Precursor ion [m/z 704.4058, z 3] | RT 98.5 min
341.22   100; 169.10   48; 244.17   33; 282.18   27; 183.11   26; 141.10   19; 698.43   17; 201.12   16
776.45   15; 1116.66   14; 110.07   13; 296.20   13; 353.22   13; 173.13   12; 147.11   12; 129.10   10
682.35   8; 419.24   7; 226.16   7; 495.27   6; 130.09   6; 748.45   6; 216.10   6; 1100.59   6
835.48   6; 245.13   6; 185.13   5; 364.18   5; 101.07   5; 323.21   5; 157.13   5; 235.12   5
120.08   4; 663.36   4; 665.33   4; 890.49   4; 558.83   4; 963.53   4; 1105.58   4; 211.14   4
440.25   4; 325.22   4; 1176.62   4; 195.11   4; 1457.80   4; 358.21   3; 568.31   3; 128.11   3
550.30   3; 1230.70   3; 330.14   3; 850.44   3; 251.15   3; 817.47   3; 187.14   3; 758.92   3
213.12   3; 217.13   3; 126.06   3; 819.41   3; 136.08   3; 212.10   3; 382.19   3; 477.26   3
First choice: VTIPALASQNPAIHPFIPPK
Posterior probability: 90%
Chemical formula: C100H159N25O25; Calculated monoisotopic mass: 2110.1939 Da; Matched intensity: 84%; Bond coverage: 9 of 19; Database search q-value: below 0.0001; Species: Mus musculus; Measured neutral mass: 2110.196 Da; Stretches of unproven order: V1-T2, I3-L6, A7-Q9, P11-I13, P15-I17
Fragment assignments:
101.07 → imm(Q)
110.07 → imm(H)
120.08 → imm(F)
129.10 → y1-H2O
130.09 → y1-NH3
141.10 → internal-PA-CO
147.11 → y1
157.13 → internal-AL-CO
169.10 → internal-PA
173.13 → a2
183.11 → b2-H2O
185.13 → internal-AL
195.11 → internal-PP
201.12 → b2
211.14 → internal-IP
212.10 → internal-NP
216.10 → internal-SQ
217.13 → internal-PF-CO
226.16 → y2-H2O
235.12 → internal-HP
244.17 → y2
245.13 → internal-PF
251.15 → internal-IH
282.18 → internal-IPA
296.20 → b3-H2O
323.21 → y3-H2O
330.14 → internal-SQN
341.22 → y3
353.22 → internal-PALA
358.21 → internal-PFI
382.19 → internal-HPF
419.24 → internal-PAIH
440.25 → internal-PALAS
495.27 → internal-IHPF
558.83 → y10 2+
568.31 → internal-PALASQ
663.36 → internal-PAIHPF
698.43 → y6
758.92 → y14 2+
835.48 → y7
1116.66 → y10
1230.70 → y11

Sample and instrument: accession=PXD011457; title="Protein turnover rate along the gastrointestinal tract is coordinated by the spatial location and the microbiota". Sample origin: Mus musculus. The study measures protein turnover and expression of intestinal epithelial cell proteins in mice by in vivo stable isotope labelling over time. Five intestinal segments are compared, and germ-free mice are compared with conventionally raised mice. Recorded for this sample: fraction: SAX fraction pH 11. The protein sample was treated with trypsin for digestion. Note that fragmentation was by HCD.